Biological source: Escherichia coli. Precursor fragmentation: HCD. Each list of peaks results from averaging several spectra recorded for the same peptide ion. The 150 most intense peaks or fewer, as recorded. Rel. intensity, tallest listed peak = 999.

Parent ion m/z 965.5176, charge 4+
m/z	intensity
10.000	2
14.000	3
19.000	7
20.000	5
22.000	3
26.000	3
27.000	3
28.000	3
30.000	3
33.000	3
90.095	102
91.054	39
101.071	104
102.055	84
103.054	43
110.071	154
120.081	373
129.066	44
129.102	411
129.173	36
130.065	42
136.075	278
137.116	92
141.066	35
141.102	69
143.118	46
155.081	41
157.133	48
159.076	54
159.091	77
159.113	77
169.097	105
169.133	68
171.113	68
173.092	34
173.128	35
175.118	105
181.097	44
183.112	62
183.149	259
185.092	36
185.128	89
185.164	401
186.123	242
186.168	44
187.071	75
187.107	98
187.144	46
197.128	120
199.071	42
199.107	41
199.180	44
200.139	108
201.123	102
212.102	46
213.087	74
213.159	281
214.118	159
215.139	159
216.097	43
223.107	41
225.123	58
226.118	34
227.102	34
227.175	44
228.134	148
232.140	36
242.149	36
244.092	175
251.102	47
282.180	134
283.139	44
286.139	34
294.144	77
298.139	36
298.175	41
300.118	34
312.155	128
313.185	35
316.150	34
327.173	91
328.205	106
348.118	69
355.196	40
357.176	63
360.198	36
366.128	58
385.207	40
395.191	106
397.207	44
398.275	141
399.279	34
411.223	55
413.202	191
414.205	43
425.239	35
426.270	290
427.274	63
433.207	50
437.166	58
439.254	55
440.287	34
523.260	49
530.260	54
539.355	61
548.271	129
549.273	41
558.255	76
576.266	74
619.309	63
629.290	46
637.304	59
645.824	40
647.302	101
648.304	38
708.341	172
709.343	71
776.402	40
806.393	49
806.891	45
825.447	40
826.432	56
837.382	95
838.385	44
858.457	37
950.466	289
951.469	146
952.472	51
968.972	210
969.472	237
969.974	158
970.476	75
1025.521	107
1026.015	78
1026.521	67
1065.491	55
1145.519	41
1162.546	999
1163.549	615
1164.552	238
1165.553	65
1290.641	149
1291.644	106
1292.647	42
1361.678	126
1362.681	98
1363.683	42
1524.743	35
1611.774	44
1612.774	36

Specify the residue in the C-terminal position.
R = arginine.

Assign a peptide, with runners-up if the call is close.
1. VINVINGKTDTLLEISVLPLDSYAKPDIEANYQGR (high)

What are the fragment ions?
1162.546 y10; 1163.549 y10 13C; 185.164 a2; 426.270 b4; 950.466 y8; 213.159 b2; 136.075 imm(Y); 1164.552 y10 13C2; 969.472 y17²⁺ 13C; 968.972 y17²⁺; 413.202 internal PLDS; 708.341 y6; 969.974 y17²⁺ 13C2; 1290.641 y11; 951.469 y8 13C; 398.275 a4; 1361.678 y12; 1025.521 y18²⁺; 1291.644 y11 13C; 175.118 y1; 101.071 imm(Q); 647.302 internal PLDSYA; 1362.681 y12 13C; 837.382 y7; 102.055 imm(E); 1026.015 y18²⁺ 13C; 970.476 y17²⁺ 13C3; 576.266 y15³⁺; 709.343 y6 13C; 348.118 internal DSY-H2O; 1026.521 y18²⁺ 13C2; 1165.553 y10 13C3; 427.274 b4 13C; 539.355 b5; 637.304 y5; 437.166 internal DSYA; 366.128 internal DSY; 439.254 internal LPLD; 1065.491 y9; 952.472 y8 13C2; 806.393 y14²⁺; 523.260 y4; 806.891 y14²⁺ 13C; 838.385 y7 13C; 1611.774 y14; 186.168 a2 13C; 414.205 internal PLDS 13C; 1292.647 y11 13C2; 1363.683 y12 13C2; 1145.519 y10-NH3; 645.824 y11²⁺; 648.304 internal PLDSYA 13C; 298.139 internal LDS-H2O; 1612.774 y14 13C; 360.198 y3; 232.140 y2; 1524.743 y13; 399.279 a4 13C; 316.150 internal LDS; 440.287 internal INVI

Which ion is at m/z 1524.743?
At m/z 1524.743: y13, corresponding to the last 13 residues (YAKPDIEANYQGR), charge 1+.

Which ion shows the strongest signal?
m/z 1162.546 represents y10, namely the last 10 residues (PDIEANYQGR), charge 1+.

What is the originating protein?
Outer membrane protein Slp (slp, P37194), residues 59 to 93.